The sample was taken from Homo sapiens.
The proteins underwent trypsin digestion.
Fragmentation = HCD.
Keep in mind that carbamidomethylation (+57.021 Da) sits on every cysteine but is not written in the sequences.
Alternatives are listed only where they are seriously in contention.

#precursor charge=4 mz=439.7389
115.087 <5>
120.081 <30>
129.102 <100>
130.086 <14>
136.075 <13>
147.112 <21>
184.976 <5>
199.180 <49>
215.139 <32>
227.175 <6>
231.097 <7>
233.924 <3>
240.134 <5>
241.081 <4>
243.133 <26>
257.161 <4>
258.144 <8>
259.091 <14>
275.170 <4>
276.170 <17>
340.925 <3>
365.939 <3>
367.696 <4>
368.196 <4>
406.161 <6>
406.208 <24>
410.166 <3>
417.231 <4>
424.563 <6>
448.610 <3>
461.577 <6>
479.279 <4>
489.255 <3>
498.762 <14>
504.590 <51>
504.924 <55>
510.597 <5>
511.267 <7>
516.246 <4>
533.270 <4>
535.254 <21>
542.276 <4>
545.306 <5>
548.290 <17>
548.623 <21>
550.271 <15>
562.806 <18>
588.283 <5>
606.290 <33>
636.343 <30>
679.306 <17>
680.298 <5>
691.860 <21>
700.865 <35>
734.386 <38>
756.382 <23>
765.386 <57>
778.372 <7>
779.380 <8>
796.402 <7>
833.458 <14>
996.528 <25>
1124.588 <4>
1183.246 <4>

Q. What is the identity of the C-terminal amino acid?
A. That is lysine (K).

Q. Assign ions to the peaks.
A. imm(F) at 120.081, y1-18 at 129.102, y1-17 at 130.086, imm(Y) at 136.075, y1 at 147.112, a2 at 199.180, IE-28 internal at 215.139, b2 at 227.175, EE-28 internal at 231.097, EE-18 internal at 241.081, IE internal at 243.133, y2-18 at 257.161, y2-17 at 258.144, EE internal at 259.091, y2 at 275.170, FK internal at 276.170, y6^2+ at 367.696, EEF internal at 406.161, y3 at 406.208, y7^2+ at 417.231, y10^3+ at 424.563, y8^2+ at 498.762, y12^3+ at 510.597, y4 at 535.254, y13^3+ at 548.290, y13^3+ M+1 at 548.623, y9^2+ at 562.806, y5-18 at 588.283, y5 at 606.290, y10^2+ at 636.343, y11-18^2+ at 691.860, y11^2+ at 700.865, y6 at 734.386, y12-18^2+ at 756.382, y12^2+ at 765.386, b13-18^2+ at 796.402, y7 at 833.458, y8 at 996.528

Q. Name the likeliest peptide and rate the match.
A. IIEEFKYVKAEMQK
Assignment confidence: confident